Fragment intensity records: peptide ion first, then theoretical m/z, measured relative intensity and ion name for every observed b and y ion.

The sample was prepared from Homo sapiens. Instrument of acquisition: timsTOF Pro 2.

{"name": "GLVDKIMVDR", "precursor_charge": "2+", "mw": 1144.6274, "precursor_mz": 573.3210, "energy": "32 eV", "data": [[270.181,522,"b3"],[290.146,200,"y2"],[385.208,478,"b4"],[389.214,313,"y3"],[513.303,548,"b5"],[520.255,1000,"y4"],[626.387,235,"b6"],[633.339,809,"y5"],[757.428,705,"b7"],[761.434,261,"y6"],[876.461,330,"y7"],[975.529,513,"y8"]]}

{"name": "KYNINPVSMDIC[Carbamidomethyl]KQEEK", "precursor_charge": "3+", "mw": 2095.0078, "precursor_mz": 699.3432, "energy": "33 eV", "data": [[317.171,616,"b5^2+"],[406.208,374,"b3"],[467.737,687,"y7^2+"],[519.293,222,"b4"],[525.250,263,"y8^2+"],[533.257,475,"y4"],[633.336,1000,"b5"],[634.286,717,"y10^2+"],[661.352,565,"y5"],[730.388,303,"b6"],[732.347,646,"y12^2+"],[789.369,323,"y13^2+"],[821.382,101,"y6"],[984.464,273,"y16^2+"],[1047.529,232,"b9"],[1049.493,101,"y8"],[1162.556,636,"b10"],[1180.534,212,"y9"],[1267.566,394,"y10"],[1366.634,212,"y11"],[1577.730,111,"y13"]]}

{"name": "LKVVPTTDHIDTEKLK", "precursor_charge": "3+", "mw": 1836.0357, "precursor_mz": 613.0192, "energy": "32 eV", "data": [[260.197,627,"y2"],[341.255,726,"b3"],[388.292,255,"y3"],[440.323,921,"b4"],[517.334,392,"y4"],[600.317,471,"y10^2+"],[618.382,686,"y5"],[699.367,1000,"y12^2+"],[733.409,647,"y6"],[748.901,588,"y13^2+"],[798.436,471,"y14^2+"],[846.493,490,"y7"],[854.498,863,"b8"],[862.483,569,"y15^2+"],[983.552,471,"y8"],[1098.579,196,"y9"],[1199.627,196,"y10"],[1300.674,216,"y11"],[1397.727,549,"y12"],[1449.758,196,"b13"]]}

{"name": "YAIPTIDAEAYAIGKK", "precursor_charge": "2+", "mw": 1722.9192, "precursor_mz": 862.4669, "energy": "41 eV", "data": [[235.108,1000,"b2"],[332.229,787,"y3"],[348.192,705,"b3"],[879.493,672,"y8"],[950.531,443,"y9"],[1065.557,164,"y10"],[1178.642,492,"y11"],[1279.620,639,"b12"],[1376.742,394,"y13"]]}

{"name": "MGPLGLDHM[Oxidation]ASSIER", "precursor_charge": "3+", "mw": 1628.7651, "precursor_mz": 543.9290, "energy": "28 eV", "data": [[286.122,541,"b3"],[304.162,351,"y2"],[473.724,541,"y8^2+"],[504.278,567,"y4"],[520.239,892,"b10^2+"],[531.238,1000,"y9^2+"],[591.310,689,"y5"],[616.290,919,"y11^2+"],[662.347,311,"y6"],[663.813,824,"b13^2+"],[672.832,554,"y12^2+"],[684.339,284,"b7"],[721.359,311,"y13^2+"],[749.870,905,"y14^2+"],[946.441,149,"y8"]]}